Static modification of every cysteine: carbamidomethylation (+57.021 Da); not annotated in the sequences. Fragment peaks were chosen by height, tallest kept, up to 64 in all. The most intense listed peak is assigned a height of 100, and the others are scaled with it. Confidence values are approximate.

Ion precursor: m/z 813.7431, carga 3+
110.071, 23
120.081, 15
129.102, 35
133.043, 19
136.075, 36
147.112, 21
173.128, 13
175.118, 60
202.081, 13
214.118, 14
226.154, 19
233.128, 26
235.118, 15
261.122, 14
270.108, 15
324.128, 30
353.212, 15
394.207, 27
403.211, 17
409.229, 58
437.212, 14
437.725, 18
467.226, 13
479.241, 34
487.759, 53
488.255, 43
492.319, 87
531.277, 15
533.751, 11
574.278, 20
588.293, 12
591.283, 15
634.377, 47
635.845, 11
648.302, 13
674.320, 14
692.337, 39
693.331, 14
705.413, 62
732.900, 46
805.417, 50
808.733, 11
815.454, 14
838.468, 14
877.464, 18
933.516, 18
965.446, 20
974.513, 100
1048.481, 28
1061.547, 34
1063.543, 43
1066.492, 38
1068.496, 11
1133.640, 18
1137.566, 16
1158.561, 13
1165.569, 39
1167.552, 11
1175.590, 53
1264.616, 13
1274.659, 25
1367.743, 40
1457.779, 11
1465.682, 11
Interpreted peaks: y1+ +R at 175.118, y3+ +PH at 409.229, y5+ +PK at 634.377, y6+ +A at 705.413, y6++ at 353.212, y8+ +GD at 877.464, y9+ +P at 974.513, y9++ at 487.759, y10+ +S at 1061.547, y10++ at 531.277, y11+ +N at 1175.590, y11++ at 588.293, y12+ +V at 1274.659, b5+ at 591.283, b6+ +T at 692.337, b7+ +I at 805.417, b7++ at 403.211, b8+ +C at 965.446, b9+ +T at 1066.492, b9++ at 533.751, b10+ +V at 1165.569, b11+ +V at 1264.616, y9-NH3++ at 479.241, y11-NH3+ at 1158.561, b6-H2O+ at 674.320, b7-H2O++ at 394.207, b9-H2O+ at 1048.481, b10-H2O++ at 574.278, a10+ at 1137.566, internal NS at 202.081, internal VN at 214.118, internal PK at 226.154, internal PH at 235.118, internal PGD at 270.108, imm(H) at 110.071, imm(F) at 120.081, imm(C(cam)) at 133.043
Interpretation: RDAFTTICTVVNSPGDAPKPHR (prob. 0.99)
Modifications: only the fixed ones | Elemental formula: C104H167N33O33S | Error: -2.1 ppm | Cleavages seen: 14 of 21 | Protein's organism: Homo sapiens | Order not shown by the fragments: R1-T5, G15-D16, P18-K19, P20-H21

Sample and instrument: The origin of the sample is Homo sapiens. The sample: run type: fraction series; strain: HCCLM3; material: cells; health: hepatocellular carcinoma; method: Q Exactive, data-dependent LC-MS/MS. Tandem mass spectra were obtained by HCD.